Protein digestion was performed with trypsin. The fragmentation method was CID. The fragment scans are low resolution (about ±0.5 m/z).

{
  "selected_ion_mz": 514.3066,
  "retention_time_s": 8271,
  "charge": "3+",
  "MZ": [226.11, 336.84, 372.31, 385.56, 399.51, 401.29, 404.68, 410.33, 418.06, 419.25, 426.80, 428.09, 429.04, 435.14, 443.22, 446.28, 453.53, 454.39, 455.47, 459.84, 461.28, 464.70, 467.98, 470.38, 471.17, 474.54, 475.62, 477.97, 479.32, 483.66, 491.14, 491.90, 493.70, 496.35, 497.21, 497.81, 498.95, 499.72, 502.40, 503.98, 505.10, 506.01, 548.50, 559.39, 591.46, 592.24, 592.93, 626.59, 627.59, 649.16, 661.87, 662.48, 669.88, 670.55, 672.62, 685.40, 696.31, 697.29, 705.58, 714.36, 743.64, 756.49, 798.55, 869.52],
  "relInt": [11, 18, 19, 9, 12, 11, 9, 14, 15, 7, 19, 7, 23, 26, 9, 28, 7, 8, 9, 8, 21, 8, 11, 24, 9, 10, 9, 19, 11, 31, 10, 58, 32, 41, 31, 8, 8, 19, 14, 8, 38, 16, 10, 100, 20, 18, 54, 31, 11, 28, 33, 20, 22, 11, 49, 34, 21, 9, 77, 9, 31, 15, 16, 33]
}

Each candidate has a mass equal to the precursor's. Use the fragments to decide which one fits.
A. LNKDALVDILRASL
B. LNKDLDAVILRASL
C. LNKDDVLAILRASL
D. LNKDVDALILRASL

LNKDDVLAILRASL, listed as C. Number of matched b and y ions: 14 for A, 16 for B, 21 for C and 17 for D.

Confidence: 99%
Assigned peaks: y6(2+) at 336.84, y7(2+) at 372.31, y8(2+) at 429.04, y4 at 446.28, b4-NH3 at 454.39, b9(2+) at 491.90, b10(2+) at 548.50, y5 at 559.39, b11(2+) at 626.59, b12(2+) at 661.87, y6 at 672.62, b6 at 685.40, b13(2+) at 705.58, y13(2+) at 714.36, y7 at 743.64, b7 at 798.55, b8 at 869.52